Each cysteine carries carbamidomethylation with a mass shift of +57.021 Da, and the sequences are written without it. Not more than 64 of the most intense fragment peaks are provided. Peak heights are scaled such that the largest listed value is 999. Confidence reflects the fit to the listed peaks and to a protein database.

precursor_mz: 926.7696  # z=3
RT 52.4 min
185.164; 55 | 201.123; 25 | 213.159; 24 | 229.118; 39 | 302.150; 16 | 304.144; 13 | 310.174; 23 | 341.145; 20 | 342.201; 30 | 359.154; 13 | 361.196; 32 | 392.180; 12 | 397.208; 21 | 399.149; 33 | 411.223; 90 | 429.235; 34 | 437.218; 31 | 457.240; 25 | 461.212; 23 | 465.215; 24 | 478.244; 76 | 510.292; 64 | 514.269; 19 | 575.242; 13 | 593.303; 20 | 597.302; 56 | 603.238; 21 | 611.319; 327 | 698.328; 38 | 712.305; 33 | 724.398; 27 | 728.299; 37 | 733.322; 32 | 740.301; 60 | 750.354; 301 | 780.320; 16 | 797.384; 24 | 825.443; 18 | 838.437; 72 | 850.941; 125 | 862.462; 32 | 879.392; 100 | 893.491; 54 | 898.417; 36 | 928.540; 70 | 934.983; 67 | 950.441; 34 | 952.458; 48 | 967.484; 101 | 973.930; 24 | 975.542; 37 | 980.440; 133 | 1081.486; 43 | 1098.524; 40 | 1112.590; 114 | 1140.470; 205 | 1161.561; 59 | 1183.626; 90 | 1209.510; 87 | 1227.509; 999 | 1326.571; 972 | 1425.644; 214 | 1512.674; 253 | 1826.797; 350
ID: LVEDTAWHPIMEEEMENLPGFYK
Chance of being right: 0.90
Modified residues: none; Monoisotopic mass: 2777.2717 Da; Error: +5.5 ppm; Explained intensity: 14%; Bond coverage: 11 of 22; Neutral mass: 2777.287 Da; Order taken from the database: L1-V2, D4-H8, P9-E14, Y22-K23
Annotation:
185.164; 55 a2 | 201.123; 25 unknown | 213.159; 24 b2 | 229.118; 39 unknown | 302.150; 16 unknown | 304.144; 13 unknown | 310.174; 23 y2 | 341.145; 20 unknown | 342.201; 30 b3 | 359.154; 13 unknown | 361.196; 32 unknown | 392.180; 12 unknown | 397.208; 21 unknown | 399.149; 33 unknown | 411.223; 90 unknown | 429.235; 34 unknown | 437.218; 31 unknown | 457.240; 25 y3 | 461.212; 23 unknown | 465.215; 24 unknown | 478.244; 76 unknown | 510.292; 64 unknown | 514.269; 19 y4 | 575.242; 13 unknown | 593.303; 20 unknown | 597.302; 56 unknown | 603.238; 21 unknown | 611.319; 327 y5 | 698.328; 38 unknown | 712.305; 33 unknown | 724.398; 27 y6 | 728.299; 37 unknown | 733.322; 32 unknown | 740.301; 60 unknown | 750.354; 301 unknown | 780.320; 16 unknown | 797.384; 24 b7-H2O | 825.443; 18 unknown | 838.437; 72 y7 | 850.941; 125 unknown | 862.462; 32 unknown | 879.392; 100 unknown | 893.491; 54 unknown | 898.417; 36 unknown | 928.540; 70 unknown | 934.983; 67 unknown | 950.441; 34 unknown | 952.458; 48 b8 | 967.484; 101 y8 | 973.930; 24 y16-NH3²⁺ | 975.542; 37 unknown | 980.440; 133 unknown | 1081.486; 43 y9-NH3 | 1098.524; 40 y9 | 1112.590; 114 unknown | 1140.470; 205 unknown | 1161.561; 59 unknown | 1183.626; 90 unknown | 1209.510; 87 unknown | 1227.509; 999 unknown | 1326.571; 972 unknown | 1425.644; 214 unknown | 1512.674; 253 unknown | 1826.797; 350 unknown

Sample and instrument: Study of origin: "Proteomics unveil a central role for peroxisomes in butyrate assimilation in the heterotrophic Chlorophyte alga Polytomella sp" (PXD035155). This sample is of Polytomella sp. SAG 198.80 origin. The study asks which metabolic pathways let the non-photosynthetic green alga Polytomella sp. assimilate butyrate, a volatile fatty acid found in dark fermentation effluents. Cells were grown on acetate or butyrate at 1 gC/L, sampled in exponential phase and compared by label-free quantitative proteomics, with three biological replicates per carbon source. Peptides were produced with trypsin as the protease. The spectra were recorded on Q Exactive HF.